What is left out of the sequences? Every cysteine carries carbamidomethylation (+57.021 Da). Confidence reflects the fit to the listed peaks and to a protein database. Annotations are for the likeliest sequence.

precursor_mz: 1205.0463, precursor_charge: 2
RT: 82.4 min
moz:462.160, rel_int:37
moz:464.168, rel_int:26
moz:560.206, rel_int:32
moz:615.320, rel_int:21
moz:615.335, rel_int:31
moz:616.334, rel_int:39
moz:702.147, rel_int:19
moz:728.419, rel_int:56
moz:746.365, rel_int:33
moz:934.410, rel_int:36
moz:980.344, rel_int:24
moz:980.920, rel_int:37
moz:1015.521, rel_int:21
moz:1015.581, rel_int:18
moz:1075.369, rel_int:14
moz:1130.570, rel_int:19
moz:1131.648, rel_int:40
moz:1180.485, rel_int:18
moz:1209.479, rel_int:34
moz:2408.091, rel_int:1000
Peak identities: 462.160: b5; 615.335: y5; 728.419: y6; 1015.581: y9
Possible peptides:
1. GM[+15.9949]AADPEEYDLADLSSLPEIEK, 60%

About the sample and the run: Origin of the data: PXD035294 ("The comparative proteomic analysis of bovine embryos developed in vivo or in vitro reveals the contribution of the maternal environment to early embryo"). Organism of origin: Bos taurus. Sample details: material: pool of 4 embryos; time: 4-6 cell stage. The proteins had been digested by trypsin. The spectra were recorded on timsTOF.